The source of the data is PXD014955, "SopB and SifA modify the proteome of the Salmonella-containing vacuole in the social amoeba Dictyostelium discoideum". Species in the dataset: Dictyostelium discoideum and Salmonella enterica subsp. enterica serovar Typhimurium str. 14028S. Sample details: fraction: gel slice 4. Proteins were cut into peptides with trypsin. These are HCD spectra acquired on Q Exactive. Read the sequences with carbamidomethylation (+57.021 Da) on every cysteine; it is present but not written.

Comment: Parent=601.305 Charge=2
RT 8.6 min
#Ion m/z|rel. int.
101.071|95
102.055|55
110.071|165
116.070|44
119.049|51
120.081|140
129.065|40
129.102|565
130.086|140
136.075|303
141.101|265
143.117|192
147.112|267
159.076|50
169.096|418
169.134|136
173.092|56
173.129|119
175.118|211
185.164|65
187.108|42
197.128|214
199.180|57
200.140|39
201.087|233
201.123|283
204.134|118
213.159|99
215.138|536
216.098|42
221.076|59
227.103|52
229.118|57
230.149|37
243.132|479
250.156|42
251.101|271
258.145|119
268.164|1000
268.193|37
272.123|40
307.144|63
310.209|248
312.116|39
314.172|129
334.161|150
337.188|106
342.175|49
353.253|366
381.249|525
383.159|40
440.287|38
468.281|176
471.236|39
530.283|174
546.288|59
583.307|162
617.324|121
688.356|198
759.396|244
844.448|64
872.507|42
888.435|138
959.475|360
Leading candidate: LEAEAAAAQAEK, probability 99%
Modified residues: none
Calculated mass: 1200.5986 Da
Backbone bonds with an ion: 7 of 11
Protein's organism: Dictyostelium discoideum
Precursor neutral mass: 1200.595 Da
Ions assigned: 129.102 (y1-H2O), 215.138 (a2), 243.132 (b2), 959.475 (y10), 147.112 (y1), 759.396 (y8), 688.356 (y7), 130.086 (y1-NH3), 888.435 (y9), 314.172 (b3), 617.324 (y6), 258.145 (y2-H2O), 101.071 (immonium Q), 546.288 (y5), 102.055 (immonium E), 342.175 (int. AAAQ), 272.123 (int. AEA), 471.236 (y10-H2O 2+)